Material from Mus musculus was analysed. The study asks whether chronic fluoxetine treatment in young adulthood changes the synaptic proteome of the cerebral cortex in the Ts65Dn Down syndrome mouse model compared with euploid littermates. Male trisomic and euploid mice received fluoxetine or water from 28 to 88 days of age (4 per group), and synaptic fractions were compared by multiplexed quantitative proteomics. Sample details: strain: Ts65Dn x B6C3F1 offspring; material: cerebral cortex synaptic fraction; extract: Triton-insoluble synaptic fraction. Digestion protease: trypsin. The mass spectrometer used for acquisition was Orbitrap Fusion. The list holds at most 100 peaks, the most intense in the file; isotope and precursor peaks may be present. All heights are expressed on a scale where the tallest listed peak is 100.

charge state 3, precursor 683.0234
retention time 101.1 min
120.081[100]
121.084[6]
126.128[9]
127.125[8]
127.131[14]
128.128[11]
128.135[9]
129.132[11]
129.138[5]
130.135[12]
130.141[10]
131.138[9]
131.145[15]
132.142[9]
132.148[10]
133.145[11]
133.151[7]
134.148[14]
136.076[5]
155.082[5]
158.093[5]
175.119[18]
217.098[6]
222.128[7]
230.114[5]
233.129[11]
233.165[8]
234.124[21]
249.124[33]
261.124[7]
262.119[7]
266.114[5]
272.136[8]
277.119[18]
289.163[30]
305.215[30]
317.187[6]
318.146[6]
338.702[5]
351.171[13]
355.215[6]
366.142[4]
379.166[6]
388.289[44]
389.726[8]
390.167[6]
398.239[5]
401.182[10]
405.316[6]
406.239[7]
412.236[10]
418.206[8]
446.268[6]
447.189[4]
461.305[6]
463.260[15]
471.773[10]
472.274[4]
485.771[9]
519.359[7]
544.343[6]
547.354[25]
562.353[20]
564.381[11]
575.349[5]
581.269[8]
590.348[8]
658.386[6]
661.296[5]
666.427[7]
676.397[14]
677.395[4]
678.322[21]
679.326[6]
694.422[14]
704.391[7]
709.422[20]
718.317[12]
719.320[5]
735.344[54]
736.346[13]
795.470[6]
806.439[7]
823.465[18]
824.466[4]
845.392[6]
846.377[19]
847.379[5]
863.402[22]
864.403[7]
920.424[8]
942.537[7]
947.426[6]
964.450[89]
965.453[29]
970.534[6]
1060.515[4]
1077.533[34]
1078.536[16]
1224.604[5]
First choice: FEK[+304.2071]NFITQGPYENR, very high, 99%
Modifications: a TMTpro tag on K3; Share of listed intensity explained: 83%; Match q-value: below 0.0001; Observed mass: 2046.048 Da; Residues whose order the peaks leave open: F1-E2
Fragment ions: 120.081: imm. F, 121.084: imm. F M+1, 126.128: reporter, 127.125: reporter, 127.131: reporter, 128.128: reporter, 128.135: reporter, 129.132: reporter, 129.138: reporter, 130.135: reporter, 130.141: reporter, 131.138: reporter, 131.145: reporter, 132.142: reporter, 132.148: reporter, 133.145: reporter, 133.151: reporter, 134.148: reporter, 136.076: imm. Y, 155.082: GP internal, 158.093: y1-NH3, 175.119: y1, 230.114: TQ internal, 233.129: PY-CO internal, 234.124: NF-CO internal, 249.124: a2, 261.124: PY internal, 262.119: NF internal, 272.136: y2-NH3, 277.119: b2, 289.163: y2, 305.215: cleaved tag, 318.146: GPY internal, 355.215: b3²⁺, 390.167: PYE internal, 401.182: y3-NH3, 412.236: b4²⁺, 418.206: y3, 447.189: GPYE internal, 485.771: b5²⁺, 519.359: K[+304.2071]N-CO internal, 544.343: EK[+304.2071]-H2O internal, 547.354: K[+304.2071]N internal, 562.353: EK[+304.2071] internal, 581.269: y4, 658.386: EK[+304.2071]N-H2O internal, 661.296: y5-NH3, 676.397: EK[+304.2071]N internal, 677.395: EK[+304.2071]N internal M+1, 678.322: y5, 679.326: y5 M+1, 694.422: K[+304.2071]NF internal, 709.422: b3, 718.317: y6-NH3, 719.320: y6-NH3 M+1, 735.344: y6, 736.346: y6 M+1, 795.470: a4, 806.439: b4-NH3, 823.465: b4, 824.466: b4 M+1, 845.392: y7-H2O, 846.377: y7-NH3, 847.379: y7-NH3 M+1, 863.402: y7, 864.403: y7 M+1, 942.537: a5, 947.426: y8-NH3, 964.450: y8, 965.453: y8 M+1, 970.534: b5, 1060.515: y9-NH3, 1077.533: y9, 1078.536: y9 M+1, 1224.604: y10